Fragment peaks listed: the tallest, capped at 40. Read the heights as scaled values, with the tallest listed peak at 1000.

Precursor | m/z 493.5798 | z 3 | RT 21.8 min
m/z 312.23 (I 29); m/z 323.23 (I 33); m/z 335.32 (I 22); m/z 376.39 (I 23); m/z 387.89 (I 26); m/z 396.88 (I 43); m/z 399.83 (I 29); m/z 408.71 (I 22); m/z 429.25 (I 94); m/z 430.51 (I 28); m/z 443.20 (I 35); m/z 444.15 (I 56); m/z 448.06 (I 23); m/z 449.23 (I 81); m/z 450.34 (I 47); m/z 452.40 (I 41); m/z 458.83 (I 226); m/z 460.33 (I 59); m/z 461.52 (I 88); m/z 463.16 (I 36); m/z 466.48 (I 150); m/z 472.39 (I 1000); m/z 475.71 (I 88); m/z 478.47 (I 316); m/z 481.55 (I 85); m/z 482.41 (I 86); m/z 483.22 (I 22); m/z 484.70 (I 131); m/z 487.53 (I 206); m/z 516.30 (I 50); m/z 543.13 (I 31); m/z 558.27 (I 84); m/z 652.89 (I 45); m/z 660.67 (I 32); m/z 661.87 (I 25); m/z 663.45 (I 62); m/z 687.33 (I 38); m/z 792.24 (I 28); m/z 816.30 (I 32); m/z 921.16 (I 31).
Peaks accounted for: y2 312.23 | y6++ 408.71 | b2 429.25 | b6++ 461.52 | y7++ 482.41 | prec-H2O+++ 487.53 | b3 516.30 | y4 558.27 | b9++ 652.89 | b4 663.45 | y5 687.33 | y6 816.30
Top candidate: (+229.16)-QASM(+15.99)EEVFHR (99%)
Molecular formula: C60[13C]4H100N17[15N]O20S
Calculated mass: 1477.7187 Da
Share of listed intensity explained: 23%
Bonds covered: 7 of 9
Taxon: Homo sapiens
Neutral mass: 1477.718 Da
Order taken from the database: Q1-A2, V7-F8

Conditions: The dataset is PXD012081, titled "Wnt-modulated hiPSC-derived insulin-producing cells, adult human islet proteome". Sample source (organism): Homo sapiens. The sample: run type: fraction series; material: hiPSC-derived pancreatic endocrine cells and adult pancreatic islets (mixed in TMT pool); extract: basic pH reversed-phase peptide fraction. Peptides were generated by digestion with trypsin. Fragmentation was carried out by CID, with Orbitrap Fusion as the instrument. Fragment m/z values are accurate only to about 0.5.